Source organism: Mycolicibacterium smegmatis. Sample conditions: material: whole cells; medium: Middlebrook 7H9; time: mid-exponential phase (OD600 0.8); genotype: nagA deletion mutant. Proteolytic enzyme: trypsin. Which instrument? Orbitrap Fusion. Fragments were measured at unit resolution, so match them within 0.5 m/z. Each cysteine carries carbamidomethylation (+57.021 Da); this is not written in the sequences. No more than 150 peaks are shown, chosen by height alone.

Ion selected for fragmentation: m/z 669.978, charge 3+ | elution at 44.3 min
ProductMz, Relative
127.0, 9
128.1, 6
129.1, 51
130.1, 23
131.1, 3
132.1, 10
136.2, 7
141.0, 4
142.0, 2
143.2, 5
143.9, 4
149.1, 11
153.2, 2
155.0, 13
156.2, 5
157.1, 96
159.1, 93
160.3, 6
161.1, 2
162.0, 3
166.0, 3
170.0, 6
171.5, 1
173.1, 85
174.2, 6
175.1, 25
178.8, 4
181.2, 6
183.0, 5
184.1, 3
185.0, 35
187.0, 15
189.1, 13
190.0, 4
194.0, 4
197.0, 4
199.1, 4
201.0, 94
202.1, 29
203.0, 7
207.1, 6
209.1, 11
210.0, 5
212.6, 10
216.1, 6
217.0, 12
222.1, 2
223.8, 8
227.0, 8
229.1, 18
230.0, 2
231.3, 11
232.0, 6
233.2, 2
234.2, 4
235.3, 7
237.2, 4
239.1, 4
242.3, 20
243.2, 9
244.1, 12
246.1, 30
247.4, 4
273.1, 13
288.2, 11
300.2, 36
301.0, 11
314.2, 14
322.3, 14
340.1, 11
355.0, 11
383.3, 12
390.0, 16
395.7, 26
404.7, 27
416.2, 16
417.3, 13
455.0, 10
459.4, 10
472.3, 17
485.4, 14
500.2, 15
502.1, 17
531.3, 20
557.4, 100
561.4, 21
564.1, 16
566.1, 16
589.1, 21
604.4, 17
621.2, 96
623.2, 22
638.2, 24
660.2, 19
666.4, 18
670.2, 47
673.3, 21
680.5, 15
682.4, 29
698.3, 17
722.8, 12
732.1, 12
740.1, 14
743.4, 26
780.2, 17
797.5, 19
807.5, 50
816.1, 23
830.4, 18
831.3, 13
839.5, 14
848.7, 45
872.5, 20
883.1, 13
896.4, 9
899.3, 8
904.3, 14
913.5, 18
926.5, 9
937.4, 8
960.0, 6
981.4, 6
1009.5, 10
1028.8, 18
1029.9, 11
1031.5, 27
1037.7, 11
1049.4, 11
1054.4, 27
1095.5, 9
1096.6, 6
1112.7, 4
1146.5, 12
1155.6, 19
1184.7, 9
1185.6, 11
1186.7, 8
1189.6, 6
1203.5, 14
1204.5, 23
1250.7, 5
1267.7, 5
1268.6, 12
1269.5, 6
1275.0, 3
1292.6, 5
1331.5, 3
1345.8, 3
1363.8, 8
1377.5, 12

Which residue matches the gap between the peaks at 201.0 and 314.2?
With a residue mass of 113.1, leucine or isoleucine (L/I) matches the gap of 113.2.

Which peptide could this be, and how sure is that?
AELDALKGDGGSSWGNQM(+15.99)R, 99%

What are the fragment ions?
621.2 is y(5), 157.1 is y(1)-H2O, 201.0 is b(2), 159.1 is imm W, 173.1 is a(2), 807.5 is y(6), 175.1 is y(1), 913.5 is b(9), 698.3 is y(13)²⁺, 564.1 is y(4), 500.2 is b(5), 322.3 is y(2), 904.3 is y(17)²⁺, 314.2 is b(3), 722.8 is b(15)²⁺, 1095.5 is y(10), 981.4 is y(8), 1267.7 is y(12), 183.0 is b(2)-H2O